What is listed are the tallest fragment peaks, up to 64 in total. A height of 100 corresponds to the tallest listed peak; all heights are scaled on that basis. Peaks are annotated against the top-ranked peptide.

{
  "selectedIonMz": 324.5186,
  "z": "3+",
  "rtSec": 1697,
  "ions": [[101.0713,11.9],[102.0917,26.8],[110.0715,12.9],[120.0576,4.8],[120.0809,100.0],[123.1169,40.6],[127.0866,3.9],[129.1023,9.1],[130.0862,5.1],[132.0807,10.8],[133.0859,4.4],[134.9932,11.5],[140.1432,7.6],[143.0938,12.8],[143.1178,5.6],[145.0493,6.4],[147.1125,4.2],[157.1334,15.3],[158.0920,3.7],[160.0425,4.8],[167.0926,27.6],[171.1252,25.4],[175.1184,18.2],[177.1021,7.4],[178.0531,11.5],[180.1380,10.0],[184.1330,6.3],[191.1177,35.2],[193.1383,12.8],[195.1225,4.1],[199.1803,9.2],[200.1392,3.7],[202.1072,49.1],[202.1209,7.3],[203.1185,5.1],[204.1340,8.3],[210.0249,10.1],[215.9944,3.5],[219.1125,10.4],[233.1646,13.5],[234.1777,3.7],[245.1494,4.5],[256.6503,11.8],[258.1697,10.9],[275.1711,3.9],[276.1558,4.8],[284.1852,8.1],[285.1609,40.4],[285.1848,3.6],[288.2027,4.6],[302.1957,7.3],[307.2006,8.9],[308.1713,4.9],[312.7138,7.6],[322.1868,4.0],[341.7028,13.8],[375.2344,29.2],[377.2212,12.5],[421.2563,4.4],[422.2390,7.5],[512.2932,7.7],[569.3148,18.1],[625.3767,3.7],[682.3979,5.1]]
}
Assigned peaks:
y1 +R	175.1184
y2 +L	288.2027
y3 +S	375.2344
y4 +H[+57.0215]	569.3148
y4++	285.1609
y5 +L	682.3979
y5++	341.7028
y6++ +A	377.2212
b2 +AF	219.1125
y1-NH3	158.0920
y4-H2O++	276.1558
a2	191.1177
Imm-H	110.0715
Imm-F	120.0809
ID: AFALH[+57.0215]SLR 0.75

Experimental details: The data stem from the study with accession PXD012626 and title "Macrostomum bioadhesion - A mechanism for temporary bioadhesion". The sample was prepared from Macrostomum lignano. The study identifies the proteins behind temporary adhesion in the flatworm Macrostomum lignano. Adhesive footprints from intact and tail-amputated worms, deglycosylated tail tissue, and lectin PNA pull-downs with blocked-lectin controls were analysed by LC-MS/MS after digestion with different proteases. Proteins were proteolysed with trypsin. Instrument: Q Exactive (fragmentation by HCD).